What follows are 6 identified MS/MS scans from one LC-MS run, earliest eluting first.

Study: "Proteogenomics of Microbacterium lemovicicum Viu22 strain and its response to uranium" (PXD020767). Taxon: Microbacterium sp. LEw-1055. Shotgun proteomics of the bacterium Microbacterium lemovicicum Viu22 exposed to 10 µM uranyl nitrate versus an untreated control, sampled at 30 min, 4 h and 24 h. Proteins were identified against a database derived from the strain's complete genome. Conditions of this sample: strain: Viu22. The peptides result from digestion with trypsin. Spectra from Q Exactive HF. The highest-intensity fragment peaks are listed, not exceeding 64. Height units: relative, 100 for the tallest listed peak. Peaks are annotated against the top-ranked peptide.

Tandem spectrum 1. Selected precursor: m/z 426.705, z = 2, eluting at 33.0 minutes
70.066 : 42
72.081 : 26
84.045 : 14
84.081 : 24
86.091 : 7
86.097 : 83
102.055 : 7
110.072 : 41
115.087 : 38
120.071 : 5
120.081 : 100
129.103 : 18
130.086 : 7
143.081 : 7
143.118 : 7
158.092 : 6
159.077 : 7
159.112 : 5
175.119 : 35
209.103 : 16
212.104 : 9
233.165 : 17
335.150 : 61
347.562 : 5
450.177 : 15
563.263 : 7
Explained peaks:
86.097  imm(L/I)
115.087  a2
120.081  imm(F)
143.081  b2
158.092  y1-NH3
175.119  y1
335.150  y2
450.177  y3
563.263  y4
Best hit: AAFIDC[Carbamidomethyl]R
Certainty: confident, 99%
Other possibilities: none in contention
Modified residues: carbamidomethylation on C6
Intensity explained: 58%
Bond coverage: 5 of 6

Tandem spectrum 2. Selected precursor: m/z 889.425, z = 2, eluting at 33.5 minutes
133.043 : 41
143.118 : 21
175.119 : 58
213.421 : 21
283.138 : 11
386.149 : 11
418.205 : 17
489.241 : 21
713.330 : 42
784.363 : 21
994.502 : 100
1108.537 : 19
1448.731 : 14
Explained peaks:
133.043  imm(C(cam))
143.118  a2
175.119  y1
283.138  int(PAN)
386.149  int(C[Carbamidomethyl]GPA)
418.205  y4
489.241  y5
713.330  y7
784.363  y8
994.502  y10
1108.537  y11
Best hit: AVC[Carbamidomethyl]GPANNPLASHAGADR
Certainty: fairly confident, 90%
Other possibilities: none in contention
Modified residues: carbamidomethylation on C3
Intensity explained: 91%
Bond coverage: 7 of 17

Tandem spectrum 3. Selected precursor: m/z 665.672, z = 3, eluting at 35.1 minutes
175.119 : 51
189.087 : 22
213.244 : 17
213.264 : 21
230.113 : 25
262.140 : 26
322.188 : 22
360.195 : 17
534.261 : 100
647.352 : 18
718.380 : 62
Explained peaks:
175.119  y1
230.113  b2
322.188  int(ALH)
360.195  y3
534.261  y5
647.352  y6
718.380  y7
Best hit: TQALHIANQDGQAISSGQR
Certainty: fairly confident, 90%
Other possibilities: none in contention
Modified residues: none
Intensity explained: 77%
Bond coverage: 6 of 18

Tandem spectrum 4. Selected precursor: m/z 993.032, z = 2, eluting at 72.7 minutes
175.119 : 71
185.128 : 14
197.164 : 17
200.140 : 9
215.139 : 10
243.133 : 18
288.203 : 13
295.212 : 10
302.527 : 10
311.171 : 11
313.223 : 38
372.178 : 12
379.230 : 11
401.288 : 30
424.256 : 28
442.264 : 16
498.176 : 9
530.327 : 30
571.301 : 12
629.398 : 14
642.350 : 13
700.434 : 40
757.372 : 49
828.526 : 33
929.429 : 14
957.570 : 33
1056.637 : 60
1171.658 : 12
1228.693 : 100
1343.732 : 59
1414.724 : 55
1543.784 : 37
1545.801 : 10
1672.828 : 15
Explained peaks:
175.119  y1
185.128  int(AL)
200.140  b2
215.139  int(LE-CO)
243.133  int(LE)
288.203  y2
295.212  b3-H2O
313.223  b3
372.178  int(LEE)
401.288  y3
424.256  b4-H2O
442.264  b4
530.327  y4
571.301  b5
629.398  y5
642.350  b6
700.434  y6
757.372  b7
828.526  y7
929.429  b9
957.570  y8
1056.637  y9
1171.658  y10
1228.693  y11
1343.732  y12
1543.784  y14
1672.828  y15
Best hit: KALEEADGDVEKAVEILR
Certainty: confident, 98%
Other possibilities: none in contention
Modified residues: none
Intensity explained: 87%
Bond coverage: 16 of 17

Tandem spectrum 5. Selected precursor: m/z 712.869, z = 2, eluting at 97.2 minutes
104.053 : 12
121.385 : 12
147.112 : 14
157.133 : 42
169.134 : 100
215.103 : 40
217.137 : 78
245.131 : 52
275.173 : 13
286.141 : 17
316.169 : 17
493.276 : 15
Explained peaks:
104.053  imm(M)
147.112  y1
217.137  a2
245.131  b2
275.173  y3
286.141  int(LDG)
316.169  b3
493.276  y5
Best hit: LMALDGVTMAFAGK
Certainty: fairly confident, 90%
Other possibilities: none in contention
Modified residues: none
Intensity explained: 53%
Bond coverage: 5 of 13

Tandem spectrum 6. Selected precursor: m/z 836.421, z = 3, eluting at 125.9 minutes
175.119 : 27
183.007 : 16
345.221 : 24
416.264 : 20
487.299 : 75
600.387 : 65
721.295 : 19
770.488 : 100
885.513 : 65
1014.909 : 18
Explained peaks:
175.119  y1
345.221  y3
416.264  y4
487.299  y5
600.387  y6
770.488  y8
885.513  y9
Best hit: TGYEVGNPASVFDGDLDGLIAAGIR
Certainty: fairly confident, 90%
Other possibilities: none in contention
Modified residues: none
Intensity explained: 88%
Bond coverage: 7 of 24